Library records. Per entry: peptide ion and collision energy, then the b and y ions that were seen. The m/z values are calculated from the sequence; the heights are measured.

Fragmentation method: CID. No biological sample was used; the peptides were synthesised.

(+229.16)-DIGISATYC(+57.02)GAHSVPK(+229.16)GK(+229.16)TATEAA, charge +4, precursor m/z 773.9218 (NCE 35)
mz 716.432 abund 10000 y10^2
mz 809.482 abund 6499 y12^2
mz 878.012 abund 5498 y13^2
mz 942.041 abund 4399 y15^2
mz 1022.057 abund 3401 y16^2
mz 738.361 abund 2900 b12^2
mz 628.387 abund 2800 b4
mz 822.433 abund 2800 y20^3
mz 715.419 abund 2300 b5
mz 887.504 abund 2200 b7
mz 725.054 abund 2000 b17^3
mz 585.677 abund 1899 y13^3
mz 681.707 abund 1600 y16^3
mz 879.135 abund 1600 y22^3
mz 1338.656 abund 1600 b11
mz 1103.588 abund 1300 y17^2
mz 765.966 abund 1200 y11^2
mz 515.303 abund 1100 b3
mz 736.061 abund 1100 y17^3
mz 781.877 abund 1100 b13^2
mz 786.456 abund 1000 b6
mz 831.411 abund 1000 b14^2
mz 977.547 abund 1000 y8
mz 345.197 abund 900 b1
mz 1050.567 abund 900 b8
mz 913.530 abund 800 y14^2
mz 916.830 abund 800 y23^3
mz 667.906 abund 700 y9^2
mz 706.047 abund 700 b16^3
mz 844.140 abund 700 b18^3
mz 978.198 abund 700 b22^3
mz 1431.857 abund 700 y10
mz 879.938 abund 600 b15^2
mz 920.525 abund 600 y7
mz 458.281 abund 500 b2
mz 609.356 abund 400 y14^3
mz 877.823 abund 400 b19^3
mz 1267.619 abund 400 b10
mz 793.423 abund 300 y19^3
mz 860.128 abund 300 y21^3
mz 901.502 abund 300 b20^3
mz 1001.877 abund 300 b23^3
mz 1154.112 abund 300 y18^2
mz 1210.598 abund 300 b9
mz 489.277 abund 200 y8^2
mz 563.267 abund 200 y6
mz 935.184 abund 200 b21^3
mz 1058.567 abund 200 b16^2
mz 1189.631 abund 200 y19^2
mz 1233.147 abund 200 y20^2
mz 477.957 abund 100 y10^3
mz 1316.230 abund 100 b19^2
mz 1318.199 abund 100 y22^2
mz 1374.741 abund 100 y23^2

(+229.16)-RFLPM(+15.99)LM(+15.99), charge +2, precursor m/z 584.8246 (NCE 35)
mz 646.424 abund 10000 b3
mz 502.302 abund 9165 b6^2
mz 523.225 abund 8125 y4
mz 445.760 abund 5000 b5^2
mz 1003.596 abund 2084 b6
mz 890.512 abund 1875 b5
mz 279.137 abund 1666 y2
mz 386.271 abund 1250 b1
mz 533.340 abund 1250 b2
mz 636.310 abund 625 y5
mz 426.173 abund 417 y3
mz 166.053 abund 208 y1
mz 743.477 abund 208 b4
mz 783.378 abund 208 y6

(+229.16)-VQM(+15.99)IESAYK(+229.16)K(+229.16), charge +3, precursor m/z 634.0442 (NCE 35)
mz 527.837 abund 10000 y5^2
mz 786.447 abund 2800 y9^2
mz 329.239 abund 2200 b1
mz 448.802 abund 2100 y3^2
mz 376.276 abund 1899 y1
mz 846.459 abund 1801 b5
mz 592.358 abund 1700 y6^2
mz 762.928 abund 1600 b9^2
mz 484.321 abund 1400 y4^2
mz 457.297 abund 1300 b2
mz 648.900 abund 1300 y7^2
mz 604.333 abund 1200 b3
mz 722.418 abund 1000 y8^2
mz 896.597 abund 800 y3
mz 367.270 abund 700 y2^2
mz 733.534 abund 700 y2
mz 717.417 abund 600 b4
mz 1004.528 abund 400 b7
mz 1054.666 abund 400 y5
mz 933.491 abund 300 b6
mz 1183.709 abund 300 y6
mz 967.634 abund 200 y4
mz 1167.592 abund 100 b8

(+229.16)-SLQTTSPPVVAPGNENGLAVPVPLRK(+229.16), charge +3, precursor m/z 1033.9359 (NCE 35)
mz 1127.168 abund 10000 y20^2
mz 847.472 abund 7700 b6
mz 938.635 abund 6899 y6
mz 1310.752 abund 5801 b11
mz 895.528 abund 5200 y15^2
mz 931.047 abund 3501 y16^2
mz 1239.715 abund 3101 b10
mz 1790.049 abund 2200 y15
mz 760.440 abund 2100 b5
mz 742.514 abund 2000 y4
mz 1170.684 abund 1700 y21^2
mz 558.345 abund 1600 b3
mz 1108.740 abund 1600 y8
mz 1140.646 abund 1600 b9
mz 1271.731 abund 1400 y23^2
mz 469.821 abund 1300 y6^2
mz 696.948 abund 1300 y11^2
mz 1392.889 abund 1300 y11
mz 659.393 abund 1100 b4
mz 1221.824 abund 1100 y9
mz 761.469 abund 800 y12^2
mz 847.002 abund 800 y14^2
mz 980.581 abund 800 y17^2
mz 1078.641 abund 800 y19^2
mz 430.286 abund 600 b2
mz 1278.846 abund 600 y10
mz 1861.086 abund 600 y16
mz 554.874 abund 500 y8^2
mz 639.927 abund 500 y10^2
mz 1037.703 abund 500 y7
mz 1692.996 abund 500 y14
mz 371.760 abund 400 y4^2
mz 376.276 abund 400 y1
mz 519.355 abund 400 y7^2
mz 818.491 abund 400 y13^2
mz 1335.761 abund 400 y24^2
mz 611.416 abund 300 y9^2
mz 1362.766 abund 300 b25^2
mz 1464.826 abund 300 b13
mz 1521.931 abund 300 y12
mz 1707.911 abund 300 b15
mz 317.202 abund 200 b1
mz 532.377 abund 200 y2
mz 841.582 abund 200 y5
mz 1635.974 abund 200 y13
mz 944.525 abund 100 b7
mz 1392.303 abund 100 y25^2
mz 1578.869 abund 100 b14
mz 1960.154 abund 100 y17

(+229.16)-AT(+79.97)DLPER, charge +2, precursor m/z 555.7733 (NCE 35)
mz 514.298 abund 10000 y4
mz 597.248 abund 5801 b3
mz 401.214 abund 3799 y3
mz 629.325 abund 3101 y5
mz 710.332 abund 2800 b4
mz 175.119 abund 1100 y1
mz 482.221 abund 900 b2
mz 936.428 abund 700 b6
mz 301.207 abund 200 b1